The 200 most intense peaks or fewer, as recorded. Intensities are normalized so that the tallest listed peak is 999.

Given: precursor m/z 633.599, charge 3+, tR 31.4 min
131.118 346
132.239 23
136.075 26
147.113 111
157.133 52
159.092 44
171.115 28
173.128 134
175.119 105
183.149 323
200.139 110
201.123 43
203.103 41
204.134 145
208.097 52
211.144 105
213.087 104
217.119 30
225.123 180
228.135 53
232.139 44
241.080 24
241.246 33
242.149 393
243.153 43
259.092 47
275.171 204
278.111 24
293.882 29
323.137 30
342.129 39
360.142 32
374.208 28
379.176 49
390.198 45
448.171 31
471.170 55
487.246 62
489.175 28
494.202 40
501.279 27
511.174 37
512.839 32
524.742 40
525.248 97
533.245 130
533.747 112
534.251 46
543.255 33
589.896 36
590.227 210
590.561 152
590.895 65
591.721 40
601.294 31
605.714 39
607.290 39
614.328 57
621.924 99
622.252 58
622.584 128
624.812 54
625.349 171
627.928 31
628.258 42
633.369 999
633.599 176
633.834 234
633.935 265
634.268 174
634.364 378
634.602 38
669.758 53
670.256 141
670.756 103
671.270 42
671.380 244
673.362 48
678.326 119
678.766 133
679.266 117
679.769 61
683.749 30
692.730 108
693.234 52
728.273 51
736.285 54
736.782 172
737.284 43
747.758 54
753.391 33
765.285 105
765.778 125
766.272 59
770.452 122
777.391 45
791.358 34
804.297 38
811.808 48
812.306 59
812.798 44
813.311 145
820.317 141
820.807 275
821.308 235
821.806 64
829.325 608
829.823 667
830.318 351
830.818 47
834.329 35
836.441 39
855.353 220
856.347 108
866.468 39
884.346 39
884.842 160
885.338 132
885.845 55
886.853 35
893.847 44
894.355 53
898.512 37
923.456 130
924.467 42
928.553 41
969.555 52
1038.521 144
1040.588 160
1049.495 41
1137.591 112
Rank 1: LQWDQGEEGEAQTNAGK plus a calcium ion in place of two protons (+37.947 Da), site not determined (confidence 40%)
Precursor neutral mass: 1897.775 Da
Fragment annotation:
147.113: y1 +K
204.134: y2 +G
275.171: y3 +A
678.766: y13 2+
736.285: y14 2+ +D
829.325: y15 2+ +W
242.149: b2 +LQ
543.255: b4 +WD
601.294: y6-NH3
669.758: y13-H2O 2+
670.256: y13-NH3 2+
820.317: y15-H2O 2+
820.807: y15-NH3 2+
884.346: y16-H2O 2+
884.842: y16-NH3 2+
225.123: b2-NH3
525.248: b4-H2O
627.928: parent-NH3 3+
633.599: parent 3+
159.092: immonium W
243.153: b2 13C
628.258: parent-NH3 3+ 13C
633.935: parent 3+ 13C
634.268: parent 3+ 13C2
634.602: parent 3+ 13C3
670.756: y13-NH3 2+ 13C
679.266: y13 2+ 13C
679.769: y13 2+ 13C2
821.308: y15-NH3 2+ 13C
821.806: y15-NH3 2+ 13C2
829.823: y15 2+ 13C
830.318: y15 2+ 13C2
830.818: y15 2+ 13C3
885.338: y16-NH3 2+ 13C
885.845: y16-NH3 2+ 13C2

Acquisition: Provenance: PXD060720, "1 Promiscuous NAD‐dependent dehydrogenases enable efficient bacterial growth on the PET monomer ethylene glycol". Organism: Paracoccus denitrificans SD1. Digestion protease: trypsin. Peptides were fragmented with HCD and the spectra were recorded on Orbitrap Exploris 480.